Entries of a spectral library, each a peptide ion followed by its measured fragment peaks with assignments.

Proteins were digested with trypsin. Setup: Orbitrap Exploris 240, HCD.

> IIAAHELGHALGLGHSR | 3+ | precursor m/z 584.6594
155.081 = 14 / 157.134 = 37 / 173.129 = 43 / 174.089 = 17 /
175.119 = 56 (y1) / 183.149 = 17 / 185.093 = 16 / 185.129 = 13 /
187.145 = 42 / 199.180 = 100 (a2) / 200.140 = 13 / 201.124 = 29 /
202.083 = 32 / 207.114 = 19 / 211.145 = 17 / 213.160 = 15 /
215.139 = 36 / 227.176 = 43 (b2) / 228.133 = 13 (int(GLG)) / 234.143 = 19 /
237.127 = 15 / 240.134 = 16 / 242.150 = 21 (int(ALG)) / 260.198 = 16 /
272.172 = 18 / 298.211 = 15 (b3) / 343.198 = 36 / 409.184 = 16 (int(AAHE)) /
456.245 = 39 / 457.764 = 16 / 471.762 = 22 (b9 2+) / 513.752 = 33 /
519.698 = 14 / 546.960 = 16 (y16 3+) / 547.286 = 13 / 574.799 = 23 /
575.295 = 24 / 576.287 = 21 / 586.348 = 23 / 613.299 = 34 /
625.306 = 32 / 626.329 = 54 (y6) / 662.834 = 39 / 692.371 = 23 (y13 2+) /
702.382 = 25 / 712.369 = 16 / 727.878 = 18 (y14 2+) / 728.380 = 21 (y14 2+ isotope) /
739.422 = 32 (y7) / 760.387 = 18 / 763.408 = 62 (y15 2+) / 763.898 = 52 /
810.456 = 27 (y8) / 811.440 = 17 (y16-NH3 2+) / 819.930 = 21 (y16 2+) / 866.425 = 20 /
889.436 = 30 / 904.468 = 14 / 909.388 = 17 / 929.501 = 18 (y9-H2O) /
941.448 = 18 / 1004.534 = 18 (y10) / 1117.614 = 14 (y11) / 1225.569 = 18
ID confidence: 99%

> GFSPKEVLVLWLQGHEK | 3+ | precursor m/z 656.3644
158.093 = 53 / 159.092 = 100 (immonium W) / 171.113 = 24 / 173.129 = 81 /
175.119 = 26 / 177.104 = 18 (a2) / 183.150 = 13 / 185.164 = 17 /
186.087 = 38 / 197.130 = 12 / 199.108 = 13 / 199.181 = 17 /
201.123 = 46 / 215.140 = 16 / 226.156 = 14 / 227.177 = 15 /
229.120 = 14 / 233.130 = 21 / 233.166 = 17 / 234.125 = 13 /
244.166 = 14 / 258.146 = 16 (y2-H2O) / 259.074 = 13 / 260.197 = 21 /
261.124 = 15 / 261.158 = 14 / 272.173 = 14 / 281.082 = 15 /
313.188 = 15 (int(SPK)) / 365.184 = 14 / 413.219 = 12 (y3) / 470.238 = 31 (y4) /
551.330 = 13 / 566.367 = 24 / 567.349 = 19 (int(PKEVL)) / 574.776 = 52 /
581.268 = 22 (y5-NH3) / 598.291 = 37 (y5) / 603.367 = 14 / 641.370 = 18 /
666.415 = 22 (int(PKEVLV)) / 711.381 = 77 (y6) / 722.343 = 15 / 745.381 = 36 (b7) /
746.397 = 18 / 750.437 = 29 / 835.426 = 16 / 858.470 = 61 (b8) /
864.487 = 28 / 897.455 = 80 (y7) / 939.492 = 12 / 950.451 = 29 /
957.545 = 47 (b9) / 958.534 = 20 / 973.610 = 16 / 1010.545 = 29 (y8) /
1011.546 = 35 (y8 isotope) / 1051.494 = 51 / 1070.620 = 25 (b10) / 1109.603 = 13 (y9) /
1110.594 = 24 / 1125.590 = 35 / 1148.554 = 13 / 1207.622 = 19
ID confidence: 99%

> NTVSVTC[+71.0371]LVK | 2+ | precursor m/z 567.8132
120.081 = 8 / 126.056 = 4 / 129.066 = 6 / 129.103 = 16 (y1-H2O) /
130.087 = 6 (y1-NH3) / 136.076 = 15 / 143.081 = 23 / 147.112 = 19 (y1) /
170.093 = 5 / 171.076 = 21 / 173.128 = 15 (int(TV-CO)) / 175.119 = 9 /
187.108 = 9 (int(VS)) / 187.145 = 4 / 188.103 = 43 (a2) / 198.087 = 28 (b2-H2O) /
201.123 = 13 (int(TV)) / 216.098 = 44 (b2) / 225.671 = 11 / 225.701 = 24 /
235.077 = 5 / 246.181 = 8 (y2) / 252.136 = 6 / 254.542 = 4 /
269.162 = 10 / 270.145 = 8 / 276.099 = 4 (int(TC[+71.0371])) / 287.171 = 5 (a3) /
297.155 = 19 (b3-H2O) / 315.167 = 9 (b3) / 357.247 = 6 / 359.264 = 8 (y3) /
361.520 = 5 / 375.175 = 5 / 389.190 = 5 / 428.272 = 4 /
434.191 = 5 / 444.203 = 5 / 444.277 = 6 / 452.249 = 8 /
463.214 = 6 / 470.258 = 8 / 481.745 = 5 / 533.308 = 10 (y4) /
536.299 = 7 / 559.310 = 4 / 602.347 = 8 / 634.358 = 28 (y5) /
656.335 = 9 / 657.404 = 6 / 674.359 = 7 / 715.434 = 5 /
733.429 = 18 (y6) / 809.448 = 5 / 820.458 = 100 (y7) / 892.515 = 4 /
901.524 = 8 (y8-H2O) / 919.529 = 45 (y8) / 1030.574 = 8
ID confidence: 99%

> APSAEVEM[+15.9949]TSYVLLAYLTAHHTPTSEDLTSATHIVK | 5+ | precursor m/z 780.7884
298.212 = 18 (int(LLA)) / 348.192 = 22 (int(LAY)) / 357.177 = 29 / 361.195 = 34 /
379.161 = 20 / 416.180 = 25 / 428.748 = 18 (y8 2+) / 456.205 = 28 (b5) /
492.206 = 67 / 501.215 = 61 / 555.274 = 40 (b6) / 582.747 = 50 /
597.374 = 27 (y5) / 641.286 = 37 / 668.416 = 29 (y6) / 677.306 = 22 /
684.317 = 39 (b7) / 697.829 = 18 / 698.352 = 22 / 699.378 = 26 /
700.379 = 31 / 712.825 = 32 / 713.316 = 25 / 749.889 = 44 (y14 2+) /
755.442 = 88 (y7) / 769.371 = 44 / 774.730 = 36 (y21 3+) / 792.405 = 21 /
798.410 = 71 (y22 3+) / 825.416 = 19 / 826.404 = 24 / 831.361 = 25 (b8) /
836.108 = 52 (y23 3+) / 856.488 = 100 (y8) / 858.460 = 29 / 873.797 = 47 (y24 3+) /
906.815 = 18 (y25 3+) / 932.404 = 21 (b9) / 937.466 = 18 (y17 2+) / 957.510 = 36 /
961.516 = 20 / 969.575 = 28 (y9) / 976.534 = 26 / 977.523 = 33 /
983.463 = 24 / 990.513 = 26 / 1001.419 = 63 (b10-H2O) / 1019.432 = 42 (b10) /
1023.515 = 44 (y19 2+) / 1052.530 = 18 / 1070.601 = 28 / 1071.576 = 28 /
1080.062 = 32 (y20 2+) / 1084.603 = 31 (y10) / 1090.608 = 21 / 1161.593 = 34 (y21 2+) /
1164.477 = 38 (b11-H2O) / 1182.498 = 61 (b11) / 1183.477 = 31 / 1197.108 = 33 (y22 2+) /
1253.633 = 18 (y23 2+) / 1281.567 = 50 (b12) / 1300.681 = 18 (y12) / 1498.765 = 32 (y14)
ID confidence: 85%

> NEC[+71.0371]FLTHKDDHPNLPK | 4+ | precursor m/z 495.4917
157.062 = 16 / 159.113 = 17 / 181.061 = 21 / 199.072 = 35 /
212.103 = 28 (int(PN)) / 216.098 = 59 (a2) / 225.694 = 61 / 226.082 = 21 (b2-H2O) /
226.155 = 35 (y2-H2O) / 227.067 = 23 (b2-NH3) / 244.093 = 28 (b2) / 244.165 = 100 (y2) /
253.092 = 21 (int(DH)) / 284.677 = 88 (y5 2+) / 286.086 = 15 / 294.127 = 33 (int(C[+71.0371]F-CO)) /
314.081 = 17 / 322.121 = 20 (int(C[+71.0371]F)) / 325.188 = 33 (int(PNL)) / 353.205 = 19 (y6 2+) /
410.719 = 50 (y7 2+) / 434.557 = 29 (y11 3+) / 454.762 = 62 / 459.268 = 44 /
460.769 = 23 / 462.477 = 18 / 465.266 = 54 / 466.257 = 15 /
469.771 = 85 / 472.252 = 18 (y12 3+) / 472.587 = 27 (y12 3+ isotope) / 486.987 = 19 /
487.773 = 15 / 521.276 = 49 (y13 3+) / 539.277 = 36 / 539.938 = 20 /
568.348 = 91 (y5) / 573.619 = 36 / 576.247 = 17 / 579.292 = 40 (y14 3+) /
600.810 = 35 (y10 2+) / 605.281 = 21 / 611.283 = 15 / 616.633 = 16 /
617.298 = 15 / 625.633 = 29 / 625.970 = 44 / 626.293 = 19 /
633.271 = 16 / 650.792 = 19 / 651.335 = 62 (y11 2+) / 654.283 = 16 /
684.374 = 15 / 705.403 = 19 (y6) / 707.879 = 30 (y12 2+) / 708.377 = 31 (y12 2+ isotope) /
717.386 = 16 / 746.850 = 30 / 781.409 = 15 (y13 2+) / 781.913 = 25 (y13 2+ isotope) /
808.414 = 18 / 878.358 = 16 / 935.466 = 29 (y8) / 1063.547 = 21 (y9)
ID confidence: 99%